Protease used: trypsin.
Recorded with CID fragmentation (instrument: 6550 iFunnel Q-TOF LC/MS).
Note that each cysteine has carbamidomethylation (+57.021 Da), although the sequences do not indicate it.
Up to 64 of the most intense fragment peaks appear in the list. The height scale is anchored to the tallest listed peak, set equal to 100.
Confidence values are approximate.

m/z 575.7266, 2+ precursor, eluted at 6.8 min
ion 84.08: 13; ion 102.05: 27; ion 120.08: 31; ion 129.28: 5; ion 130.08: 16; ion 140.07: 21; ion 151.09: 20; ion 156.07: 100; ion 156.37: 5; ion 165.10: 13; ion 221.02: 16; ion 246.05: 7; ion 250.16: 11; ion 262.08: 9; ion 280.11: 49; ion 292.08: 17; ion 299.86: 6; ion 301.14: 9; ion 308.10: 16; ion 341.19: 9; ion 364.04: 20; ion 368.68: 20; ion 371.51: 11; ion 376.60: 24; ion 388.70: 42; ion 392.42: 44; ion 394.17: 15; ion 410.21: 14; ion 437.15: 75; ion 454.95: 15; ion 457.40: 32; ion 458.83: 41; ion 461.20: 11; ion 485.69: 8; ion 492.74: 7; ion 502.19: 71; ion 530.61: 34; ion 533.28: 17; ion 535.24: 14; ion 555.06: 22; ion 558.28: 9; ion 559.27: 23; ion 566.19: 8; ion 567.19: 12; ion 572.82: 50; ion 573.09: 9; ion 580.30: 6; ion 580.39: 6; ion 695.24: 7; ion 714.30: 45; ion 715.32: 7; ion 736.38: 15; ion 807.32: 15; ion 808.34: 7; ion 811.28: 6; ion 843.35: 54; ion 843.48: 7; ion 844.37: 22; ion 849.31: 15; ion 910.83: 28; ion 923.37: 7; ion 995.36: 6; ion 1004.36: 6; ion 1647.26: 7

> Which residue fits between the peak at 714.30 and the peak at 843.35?
A residue mass of 129.04, that of glutamate (E), matches the observed gap of 129.05.

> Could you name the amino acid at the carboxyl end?
That is histidine (H).

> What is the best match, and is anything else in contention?
FCEEEDGKH
Match probability: 0.99

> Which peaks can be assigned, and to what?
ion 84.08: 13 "?"; ion 102.05: 27 "?"; ion 120.08: 31 "F immonium"; ion 129.28: 5 "?"; ion 130.08: 16 "?"; ion 140.07: 21 "?"; ion 151.09: 20 "?"; ion 156.07: 100 "y1"; ion 156.37: 5 "?"; ion 165.10: 13 "?"; ion 221.02: 16 "?"; ion 246.05: 7 "?"; ion 250.16: 11 "?"; ion 262.08: 9 "?"; ion 280.11: 49 "a2"; ion 292.08: 17 "?"; ion 299.86: 6 "?"; ion 301.14: 9 "?"; ion 308.10: 16 "?"; ion 341.19: 9 "y3"; ion 364.04: 20 "?"; ion 368.68: 20 "?"; ion 371.51: 11 "?"; ion 376.60: 24 "?"; ion 388.70: 42 "?"; ion 392.42: 44 "?"; ion 394.17: 15 "?"; ion 410.21: 14 "?"; ion 437.15: 75 "b3"; ion 454.95: 15 "?"; ion 457.40: 32 "?"; ion 458.83: 41 "?"; ion 461.20: 11 "?"; ion 485.69: 8 "?"; ion 492.74: 7 "?"; ion 502.19: 71 "y8++"; ion 530.61: 34 "?"; ion 533.28: 17 "?"; ion 535.24: 14 "?"; ion 555.06: 22 "?"; ion 558.28: 9 "?"; ion 559.27: 23 "?"; ion 566.19: 8 "b4"; ion 567.19: 12 "?"; ion 572.82: 50 "?"; ion 573.09: 9 "?"; ion 580.30: 6 "?"; ion 580.39: 6 "?"; ion 695.24: 7 "b5"; ion 714.30: 45 "y6"; ion 715.32: 7 "?"; ion 736.38: 15 "?"; ion 807.32: 15 "?"; ion 808.34: 7 "?"; ion 811.28: 6 "?"; ion 843.35: 54 "y7"; ion 843.48: 7 "?"; ion 844.37: 22 "?"; ion 849.31: 15 "?"; ion 910.83: 28 "?"; ion 923.37: 7 "?"; ion 995.36: 6 "b8"; ion 1004.36: 6 "?"; ion 1647.26: 7 "?"

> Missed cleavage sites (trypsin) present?
Number missed: 1, directly after K8.

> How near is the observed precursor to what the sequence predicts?
Calculated m/z: 575.7271; error: -0.9 ppm.

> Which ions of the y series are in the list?
y1, y3, y6, y7 and y8.

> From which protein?
Glycine cleavage system H protein (L484_009633, W9RF35, Morus notabilis), residues 147 to 155.